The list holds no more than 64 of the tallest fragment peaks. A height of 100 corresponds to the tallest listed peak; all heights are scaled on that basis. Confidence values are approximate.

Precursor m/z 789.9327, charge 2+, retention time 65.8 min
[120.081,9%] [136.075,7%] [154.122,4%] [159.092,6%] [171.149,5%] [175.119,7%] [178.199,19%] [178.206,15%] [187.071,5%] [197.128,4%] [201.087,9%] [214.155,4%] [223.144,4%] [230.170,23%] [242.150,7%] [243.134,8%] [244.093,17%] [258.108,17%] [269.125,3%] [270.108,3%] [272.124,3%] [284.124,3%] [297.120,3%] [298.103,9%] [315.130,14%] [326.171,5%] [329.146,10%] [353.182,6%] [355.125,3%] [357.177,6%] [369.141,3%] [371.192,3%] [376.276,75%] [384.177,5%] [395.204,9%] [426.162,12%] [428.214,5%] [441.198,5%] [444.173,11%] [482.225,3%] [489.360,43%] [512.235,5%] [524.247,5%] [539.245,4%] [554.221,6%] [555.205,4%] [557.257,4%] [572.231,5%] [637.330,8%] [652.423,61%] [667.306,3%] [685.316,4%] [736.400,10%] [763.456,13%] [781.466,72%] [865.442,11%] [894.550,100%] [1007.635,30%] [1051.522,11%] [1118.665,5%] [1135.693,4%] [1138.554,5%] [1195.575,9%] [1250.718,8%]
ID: GAEADQIIEYLK[TMT6plex] (99%)
Elemental formula: C68[13C]4H116N15[15N]O23
Calculated monoisotopic mass: 1577.8504 Da
Precursor error: +0.3 ppm
Cleavages seen: 9 of 11
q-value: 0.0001
Source protein: Aminoacyl tRNA synthase complex-interacting multifunctional protein 1 (Aimp1, P31230)
Protein positions: 15-26
Neutral mass: 1577.851 Da
Assignments: 376.276: y1 +K[TMT6plex], 489.360: y2 +L, 652.423: y3 +Y, 781.466: y4 +E, 894.550: y5 +I, 1007.635: y6 +I, 1135.693: y7 +Q, 1250.718: y8 +D, 258.108: b3 +GAE, 329.146: b4 +A, 444.173: b5 +D, 572.231: b6 +Q, 685.316: b7 +I, 763.456: y4-H2O, 1118.665: y7-NH3, 426.162: b5-H2O, 554.221: b6-H2O, 555.205: b6-NH3, 667.306: b7-H2O, 187.071: internal AD, 201.087: internal AE, 214.155: internal QI-CO, 242.150: internal QI, 243.134: internal IE, 244.093: internal DQ, 272.124: internal AEA, 315.130: internal ADQ, 357.177: internal DQI, 428.214: internal ADQI, 136.075: Imm-Y, 230.170: tag ion

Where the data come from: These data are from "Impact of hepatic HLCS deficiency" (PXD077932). The sample analysed here came from Mus musculus. Sample conditions: run type: fraction series; material: liver; genotype: Hlcs floxed; time: 24 h fasted; tmt mix: eGFP-injected control and iCre-injected Hlcs liver knockout; fraction: 19. Digest: trypsin. Spectra were recorded on Orbitrap Fusion Lumos using HCD fragmentation.